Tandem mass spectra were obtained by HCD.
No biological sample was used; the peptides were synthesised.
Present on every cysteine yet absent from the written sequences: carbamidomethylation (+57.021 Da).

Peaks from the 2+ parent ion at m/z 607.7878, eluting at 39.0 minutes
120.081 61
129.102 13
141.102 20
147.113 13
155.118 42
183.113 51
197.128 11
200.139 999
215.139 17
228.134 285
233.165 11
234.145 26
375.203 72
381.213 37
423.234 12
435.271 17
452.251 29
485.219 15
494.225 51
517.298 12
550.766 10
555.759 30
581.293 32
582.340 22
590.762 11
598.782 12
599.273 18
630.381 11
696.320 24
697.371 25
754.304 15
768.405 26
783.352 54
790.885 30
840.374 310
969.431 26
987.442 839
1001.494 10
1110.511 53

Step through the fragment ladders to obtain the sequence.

Precursor m/z 607.7878 at 2+ works out to 1213.561 Da neutral mass.

y ions in order from the C-terminus, measured from water plus a proton (19.018):
y1 147.113: +128.095 = K
y2 234.145: +87.032 = S
y3 381.213: +147.068 = F
y4 452.251: +71.038 = A
y5 581.293: +129.042 = E
y6 696.320: +115.027 = D
y7 783.352: +87.032 = S
y8 840.374: +57.022 = G
y9 987.442: +147.068 = F
Mass difference, last y ion to MH+: 227.13 = perhaps A + R, or L/I + N, or Q + V (order unknown)

Start at 1.007 (a proton) and follow the b series from the N-terminus:
b2 228.134: +227.127 = perhaps A + R, or L/I + N, or Q + V (order unknown)
b3 375.203: +147.069 = F

Together the steps give {227.127}FGSDEAFSK, with each open stretch written as its mass.

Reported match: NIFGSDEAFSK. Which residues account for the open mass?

227.127 Da is NI, whose residues add up to 227.127.
Its calculated mass is 1213.562 Da, and the precursor gives 1213.561.

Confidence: 99%
Fragment matches: 200.139 [a2], 987.442 [y9], 840.374 [y8], 228.134 [b2], 375.203 [b3], 120.081 [imm F], 783.352 [y7], 494.225 [y9^2], 381.213 [y3], 581.293 [y5], 452.251 [y4], 234.145 [y2], 969.431 [y9-H2O], 696.320 [y6], 599.273 [p-NH3^2], 485.219 [y9-H2O^2], 129.102 [y1-H2O], 147.113 [y1], 598.782 [p-H2O^2], 550.766 [y10^2]